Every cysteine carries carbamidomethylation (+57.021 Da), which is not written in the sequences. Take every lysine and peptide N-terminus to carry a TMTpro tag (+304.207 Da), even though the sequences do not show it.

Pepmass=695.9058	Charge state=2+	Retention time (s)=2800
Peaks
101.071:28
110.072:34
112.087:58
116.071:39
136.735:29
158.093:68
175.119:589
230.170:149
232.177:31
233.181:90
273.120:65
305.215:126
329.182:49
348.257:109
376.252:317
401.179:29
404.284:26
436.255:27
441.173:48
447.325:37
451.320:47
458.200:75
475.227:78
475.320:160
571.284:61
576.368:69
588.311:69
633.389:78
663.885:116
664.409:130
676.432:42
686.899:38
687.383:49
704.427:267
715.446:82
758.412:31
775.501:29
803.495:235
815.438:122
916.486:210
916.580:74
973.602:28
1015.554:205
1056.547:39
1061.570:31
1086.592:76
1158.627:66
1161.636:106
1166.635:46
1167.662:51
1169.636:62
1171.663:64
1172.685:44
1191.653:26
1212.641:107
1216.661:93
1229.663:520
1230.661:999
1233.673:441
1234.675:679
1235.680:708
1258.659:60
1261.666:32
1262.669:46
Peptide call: AVTGAVLGQDR
Reliability: very high, 99%
Elemental formula: C53[13C]7H104N16[15N]2O19
Theoretical neutral mass: 1389.7901 Da
Explained intensity: 40%
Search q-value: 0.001
Protein's organism: Homo sapiens
Cleavage: one end was not made by the enzyme
Labelled peaks: y1 175.12, y4 475.23, y5 588.31, y6 687.38, y7 758.41, y8 815.44, y9 916.49, y10 1015.55, b1 376.25, b2 475.32, b3 576.37, b4 633.39, b5 704.43, b6 803.50, b7 916.58, b8 973.60, y1-NH3 158.09, y2-NH3 273.12, y3-NH3 401.18, y4-NH3 458.20, y5-NH3 571.28, a1 348.26, a2 447.33, a5 676.43, a6 775.50, parent-H2O²⁺ 686.90, int VTGA 329.18, imm Q 101.07, imm R-NH3 112.09, tag ion 305.22

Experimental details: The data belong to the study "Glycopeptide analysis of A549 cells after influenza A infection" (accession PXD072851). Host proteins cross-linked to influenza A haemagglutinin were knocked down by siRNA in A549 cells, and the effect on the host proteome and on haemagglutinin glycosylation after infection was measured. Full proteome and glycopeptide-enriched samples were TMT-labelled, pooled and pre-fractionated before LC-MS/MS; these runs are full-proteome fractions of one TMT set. Cells lysed in strong lysis buffer, trypsin digestion, TMT labelling, glycopeptide enrichment with phenylboronic acid beads (glyco proteome), off-line pre-fractionation, nano-LC-MS/MS on Orbitrap (Q Exactive Plus / Exploris 480). Recorded for this sample: organism: Homo sapiens; influenza A virus; strain: A549; material: cells; fraction: F13. The proteins underwent trypsin digestion. Fragmentation method: HCD.